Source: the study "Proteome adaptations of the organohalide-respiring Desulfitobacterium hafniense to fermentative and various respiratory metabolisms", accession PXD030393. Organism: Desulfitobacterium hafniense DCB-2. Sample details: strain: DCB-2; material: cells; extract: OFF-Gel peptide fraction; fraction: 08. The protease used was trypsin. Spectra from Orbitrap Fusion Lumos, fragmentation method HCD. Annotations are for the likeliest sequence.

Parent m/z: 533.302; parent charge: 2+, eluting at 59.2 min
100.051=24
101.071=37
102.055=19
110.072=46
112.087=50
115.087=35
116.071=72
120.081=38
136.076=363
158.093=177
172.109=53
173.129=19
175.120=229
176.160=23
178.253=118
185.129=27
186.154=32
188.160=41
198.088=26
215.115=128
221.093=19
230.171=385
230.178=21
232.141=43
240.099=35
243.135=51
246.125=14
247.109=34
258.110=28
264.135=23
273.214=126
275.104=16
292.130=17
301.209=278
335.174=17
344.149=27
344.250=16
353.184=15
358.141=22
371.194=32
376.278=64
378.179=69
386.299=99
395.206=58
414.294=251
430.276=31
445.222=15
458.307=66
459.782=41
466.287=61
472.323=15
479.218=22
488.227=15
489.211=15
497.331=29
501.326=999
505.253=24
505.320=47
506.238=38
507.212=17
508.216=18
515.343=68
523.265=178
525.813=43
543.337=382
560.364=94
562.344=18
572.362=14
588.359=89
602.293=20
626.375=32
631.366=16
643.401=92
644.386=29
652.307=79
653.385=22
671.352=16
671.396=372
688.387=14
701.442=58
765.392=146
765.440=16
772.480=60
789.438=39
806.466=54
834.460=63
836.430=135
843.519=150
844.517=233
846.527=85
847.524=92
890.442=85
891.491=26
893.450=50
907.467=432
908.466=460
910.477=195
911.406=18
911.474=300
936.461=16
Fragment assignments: 230.171 [intact tag] | 543.337 [b3] | 671.396 [b4] | 136.076 [immonium Y] | 301.209 [b1] | 414.294 [b2] | 175.120 [y1] | 523.265 [y4] | 158.093 [y1-17] | 765.392 [y6] | 215.115 [y2-17] | 273.214 [a1] | 386.299 [a2] | 643.401 [a4] | 652.307 [y5] | 378.179 [y3-17] | 515.343 [a3] | 834.460 [b5] | 395.206 [y3] | 806.466 [a5] | 112.087 [immonium R-17] | 232.141 [y2] | 506.238 [y4-17] | 101.071 [immonium Q] | 371.194 [internal-LEQ] | 505.253 [y4-18] | 653.385 [b4-18] | 102.055 [immonium E] | 353.184 [internal-LEQ-18]
Matches:
* [TMT6plex]-ALEQYGR (confidence 0.99)
PTMs: a TMT 6/10/11-plex tag on the N-terminus
Elemental formula: C44[13C]4H77N12[15N]O14
Explained intensity: 43%
Bonds covered: 6 of 6
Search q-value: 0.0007
Protein match: Chaperone protein ClpB (clpB, B8FXB9)
Location: 163-169
Neutral mass: 1064.589 Da
Order taken from the database: none